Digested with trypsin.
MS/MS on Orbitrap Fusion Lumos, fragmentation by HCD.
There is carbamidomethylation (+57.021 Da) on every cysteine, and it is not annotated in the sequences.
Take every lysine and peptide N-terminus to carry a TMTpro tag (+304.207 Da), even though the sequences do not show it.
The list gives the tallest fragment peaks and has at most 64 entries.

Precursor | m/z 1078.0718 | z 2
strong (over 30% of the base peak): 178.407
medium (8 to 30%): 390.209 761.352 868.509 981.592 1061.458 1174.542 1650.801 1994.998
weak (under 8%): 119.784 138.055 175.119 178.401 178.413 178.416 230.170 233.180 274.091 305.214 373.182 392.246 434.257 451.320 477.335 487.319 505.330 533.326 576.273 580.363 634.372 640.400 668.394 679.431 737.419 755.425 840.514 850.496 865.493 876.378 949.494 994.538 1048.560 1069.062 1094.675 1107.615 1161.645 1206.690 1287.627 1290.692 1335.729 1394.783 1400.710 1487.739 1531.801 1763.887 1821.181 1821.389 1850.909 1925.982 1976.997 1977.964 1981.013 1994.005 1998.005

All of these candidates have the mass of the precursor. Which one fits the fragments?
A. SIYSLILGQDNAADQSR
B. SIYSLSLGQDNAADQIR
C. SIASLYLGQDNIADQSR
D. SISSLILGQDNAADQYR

A (SIYSLILGQDNAADQSR). For the b and y ions, the match counts are 21 for A, 12 for B, 8 for C and 6 for D.

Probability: 99%
Peaks accounted for: 175.12 is y1, 390.21 is y3, 576.27 is y5, 761.35 is y7, 876.38 is y8, 1061.46 is y10, 1174.54 is y11, 1287.63 is y12, 1400.71 is y13, 1487.74 is y14, 1650.80 is y15, 1763.89 is y16, 392.25 is b1, 505.33 is b2, 668.39 is b3, 755.43 is b4, 868.51 is b5, 981.59 is b6, 1094.68 is b7, 1394.78 is b10, 1981.01 is b16, 373.18 is y3-NH3, 487.32 is b2-H2O, 737.42 is b4-H2O, 850.50 is b5-H2O, 477.34 is a2, 640.40 is a3, 840.51 is a5, 1069.06 is prec-H2O++, 305.21 is whole tag